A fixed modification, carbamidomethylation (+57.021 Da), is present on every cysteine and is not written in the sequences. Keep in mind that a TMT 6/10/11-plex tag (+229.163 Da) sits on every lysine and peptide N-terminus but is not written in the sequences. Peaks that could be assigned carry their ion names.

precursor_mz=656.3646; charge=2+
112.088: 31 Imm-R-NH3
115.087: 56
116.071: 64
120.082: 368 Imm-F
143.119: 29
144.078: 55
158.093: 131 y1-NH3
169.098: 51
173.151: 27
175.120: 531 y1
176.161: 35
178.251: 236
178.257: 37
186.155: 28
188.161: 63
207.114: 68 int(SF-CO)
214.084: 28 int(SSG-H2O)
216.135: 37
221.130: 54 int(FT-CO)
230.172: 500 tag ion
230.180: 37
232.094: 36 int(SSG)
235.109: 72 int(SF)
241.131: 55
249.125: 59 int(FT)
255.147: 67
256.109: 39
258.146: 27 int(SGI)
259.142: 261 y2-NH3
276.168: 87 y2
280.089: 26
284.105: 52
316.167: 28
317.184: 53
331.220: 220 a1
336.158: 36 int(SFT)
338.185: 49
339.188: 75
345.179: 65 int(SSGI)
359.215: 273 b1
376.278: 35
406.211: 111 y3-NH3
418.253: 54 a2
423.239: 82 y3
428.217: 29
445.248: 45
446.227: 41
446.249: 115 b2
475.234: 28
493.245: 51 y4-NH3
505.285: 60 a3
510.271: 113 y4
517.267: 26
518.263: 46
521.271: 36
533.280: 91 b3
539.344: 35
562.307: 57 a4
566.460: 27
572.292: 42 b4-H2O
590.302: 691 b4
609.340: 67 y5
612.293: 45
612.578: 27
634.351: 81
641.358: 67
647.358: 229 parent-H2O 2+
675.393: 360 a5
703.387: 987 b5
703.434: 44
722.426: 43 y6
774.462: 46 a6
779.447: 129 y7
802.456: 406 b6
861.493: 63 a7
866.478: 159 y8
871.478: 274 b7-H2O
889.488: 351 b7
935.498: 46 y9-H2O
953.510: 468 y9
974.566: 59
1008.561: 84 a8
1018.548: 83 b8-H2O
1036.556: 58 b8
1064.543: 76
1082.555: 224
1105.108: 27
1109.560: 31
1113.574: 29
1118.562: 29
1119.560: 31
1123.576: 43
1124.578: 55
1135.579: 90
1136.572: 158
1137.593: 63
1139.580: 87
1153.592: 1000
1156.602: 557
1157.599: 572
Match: ESSGIVSFTR
Conf.: very strong
Mods: only the fixed ones; Elemental formula: C54[13C]4H95N14[15N]O19; Calculated monoisotopic mass: 1310.7033 Da; Mass error: +8.6 ppm; Protein match: CO dehydrogenase/acetyl-CoA synthase delta subunit, TIM barrel (Dhaf_2796, B8FXA1); Species: Desulfitobacterium hafniense; Precursor neutral mass: 1310.715 Da; Order not fixed by the main ion series: none

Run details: Organism(s): Desulfitobacterium hafniense DCB-2. Conditions of this sample: strain: DCB-2; material: cells; extract: OFF-Gel peptide fraction; fraction: 03. The proteins had been digested by trypsin. The spectra come from Orbitrap Fusion Lumos, and fragmentation was by HCD.